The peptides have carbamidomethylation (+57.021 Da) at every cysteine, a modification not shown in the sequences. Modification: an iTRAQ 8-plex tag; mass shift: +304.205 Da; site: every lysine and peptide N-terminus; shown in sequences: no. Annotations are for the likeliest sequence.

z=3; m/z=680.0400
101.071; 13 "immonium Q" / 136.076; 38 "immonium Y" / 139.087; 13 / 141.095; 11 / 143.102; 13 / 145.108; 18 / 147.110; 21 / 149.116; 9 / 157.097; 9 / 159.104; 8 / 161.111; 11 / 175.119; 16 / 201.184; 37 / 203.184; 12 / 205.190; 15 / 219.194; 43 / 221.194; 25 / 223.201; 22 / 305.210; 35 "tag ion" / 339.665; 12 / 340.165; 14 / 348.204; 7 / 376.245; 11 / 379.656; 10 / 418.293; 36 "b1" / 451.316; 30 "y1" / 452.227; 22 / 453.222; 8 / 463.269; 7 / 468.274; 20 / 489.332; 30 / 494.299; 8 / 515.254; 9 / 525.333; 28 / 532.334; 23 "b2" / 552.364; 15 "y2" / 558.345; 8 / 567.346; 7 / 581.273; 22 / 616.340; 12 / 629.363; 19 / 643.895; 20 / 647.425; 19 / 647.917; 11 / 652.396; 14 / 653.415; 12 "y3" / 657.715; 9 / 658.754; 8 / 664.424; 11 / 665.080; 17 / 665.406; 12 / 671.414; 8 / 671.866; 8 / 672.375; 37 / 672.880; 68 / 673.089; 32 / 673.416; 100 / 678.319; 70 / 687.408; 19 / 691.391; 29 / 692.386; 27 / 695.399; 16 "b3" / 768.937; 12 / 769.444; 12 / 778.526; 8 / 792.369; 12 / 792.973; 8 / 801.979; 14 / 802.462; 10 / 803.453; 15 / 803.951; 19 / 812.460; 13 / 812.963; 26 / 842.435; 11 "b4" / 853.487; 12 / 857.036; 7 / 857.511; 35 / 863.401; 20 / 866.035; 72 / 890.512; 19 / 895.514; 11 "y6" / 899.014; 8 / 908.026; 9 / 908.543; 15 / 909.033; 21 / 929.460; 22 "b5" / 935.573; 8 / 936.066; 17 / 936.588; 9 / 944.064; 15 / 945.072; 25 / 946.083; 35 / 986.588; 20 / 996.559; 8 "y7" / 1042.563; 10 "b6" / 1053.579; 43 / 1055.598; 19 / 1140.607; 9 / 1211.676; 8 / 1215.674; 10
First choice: LNYM(+15.99)SLTGGQTTK
Estimated confidence: fairly confident, 90%
PTMs: oxidation on M4; Elemental formula: C74[13C]14H148N22[15N]2O28S; Precursor mass error: -2.2 ppm; Matched intensity: 15%; Bond coverage: 10 of 12; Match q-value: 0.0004; Protein: PPIase cyclophilin-type domain-containing protein (PTTT1_LOCUS19747, A0A8J9TKJ6); Position in protein: 323-335; Stretches of unproven order: G8-Q10

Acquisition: Taxon: Phaeodactylum tricornutum. The sample: material: cells. The proteins had been digested by trypsin. For these measurements the instrument was LTQ Orbitrap Velos.